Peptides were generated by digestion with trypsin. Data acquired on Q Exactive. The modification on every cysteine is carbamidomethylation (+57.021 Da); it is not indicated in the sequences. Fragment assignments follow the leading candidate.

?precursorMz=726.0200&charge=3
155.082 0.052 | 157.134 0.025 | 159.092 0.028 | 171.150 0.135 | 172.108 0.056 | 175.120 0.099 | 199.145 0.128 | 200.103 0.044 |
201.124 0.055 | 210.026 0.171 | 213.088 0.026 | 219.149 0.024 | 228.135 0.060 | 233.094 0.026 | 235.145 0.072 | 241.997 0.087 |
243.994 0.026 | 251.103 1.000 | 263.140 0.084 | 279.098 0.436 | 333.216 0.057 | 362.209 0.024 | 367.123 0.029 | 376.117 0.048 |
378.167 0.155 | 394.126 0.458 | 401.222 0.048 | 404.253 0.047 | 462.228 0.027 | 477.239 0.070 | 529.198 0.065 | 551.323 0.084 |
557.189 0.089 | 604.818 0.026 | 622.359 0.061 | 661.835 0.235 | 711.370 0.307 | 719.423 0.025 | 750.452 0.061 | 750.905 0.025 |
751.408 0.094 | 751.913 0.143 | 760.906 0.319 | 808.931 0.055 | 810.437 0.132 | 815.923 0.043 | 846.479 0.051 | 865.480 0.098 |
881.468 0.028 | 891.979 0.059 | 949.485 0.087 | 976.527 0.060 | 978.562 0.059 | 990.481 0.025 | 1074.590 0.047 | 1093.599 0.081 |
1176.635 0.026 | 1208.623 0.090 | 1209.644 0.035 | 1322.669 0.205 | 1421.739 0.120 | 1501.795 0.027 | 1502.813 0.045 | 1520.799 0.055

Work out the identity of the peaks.
333.22  y3
404.25  y4
551.32  y5
622.36  y6
750.45  y7
865.48  y8
978.56  y9
1093.60  y10
1208.62  y11
604.82  y11^2
1322.67  y12
661.84  y12^2
1421.74  y13
711.37  y13^2
1520.80  y14
760.91  y14^2
810.44  y15^2
891.98  y16^2
949.49  y17^2
279.10  b2
394.13  b3
557.19  b4
1502.81  y14-H2O
376.12  b3-H2O
251.10  a2
529.20  a4
171.15  int(VV-CO)
199.15  int(VV)
235.15  int(YV-CO)
263.14  int(YV)
362.21  int(YVV)
378.17  int(DYV)
477.24  int(DYVV)

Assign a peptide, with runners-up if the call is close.
DYDYVVVNDDLDKAFASVK
Reliability: confident

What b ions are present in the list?
b2, b3 and b4.

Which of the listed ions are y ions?
y3, y4, y5, y6, y7, y8, y9, y10, y11, y12, y13, y14, y15, y16 and y17.

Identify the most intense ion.
The peak at m/z 251.103 is a2: the first 2 residues (DY), charge 1+, minus CO.

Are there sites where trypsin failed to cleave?
The count is 1, after K13.